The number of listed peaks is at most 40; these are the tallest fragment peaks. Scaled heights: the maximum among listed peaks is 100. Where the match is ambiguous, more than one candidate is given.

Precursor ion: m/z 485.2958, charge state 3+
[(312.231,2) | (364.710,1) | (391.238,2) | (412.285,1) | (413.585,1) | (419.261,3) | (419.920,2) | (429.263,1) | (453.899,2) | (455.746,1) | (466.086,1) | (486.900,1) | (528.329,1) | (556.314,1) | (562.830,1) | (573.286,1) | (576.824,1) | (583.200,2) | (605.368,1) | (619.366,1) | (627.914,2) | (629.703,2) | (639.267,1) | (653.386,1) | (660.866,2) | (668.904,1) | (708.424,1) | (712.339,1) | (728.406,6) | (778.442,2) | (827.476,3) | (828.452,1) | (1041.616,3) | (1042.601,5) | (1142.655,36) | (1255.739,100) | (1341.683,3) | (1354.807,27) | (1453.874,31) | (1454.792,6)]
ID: VVITK(+86.04)VVTHPFK
Certainty: 0.90
PTMs: hydroxyisobutyrylation on K5
Monoisotopic mass: 1452.8704 Da
Error: -3.3 ppm
Cleavages seen: 7 of 11
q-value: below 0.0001
From protein: NADPH oxidase 2 (Cybb, Q61093)
Location: 295-306
Protein's organism: Mus musculus
Order not fixed by the main ion series: V7-H9, P10-K12
Annotation: y3 (391.24), y6 (728.41), y6^2 (364.71), y7 (827.48), y8 (1041.62), y9 (1142.66), y10 (1255.74), y11 (1354.81), b3 (312.23), y9-18^2 (562.83), y10-18^2 (619.37), y11-18^2 (668.90), precursor (1453.87)

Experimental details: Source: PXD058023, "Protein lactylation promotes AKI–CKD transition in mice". organism=Mus musculus. Recorded for this sample: material: kidney. The peptides come from proteins digested with trypsin. Spectra were acquired on timsTOF Pro. Fragments with a clear isotope pattern were recalculated as singly charged ions.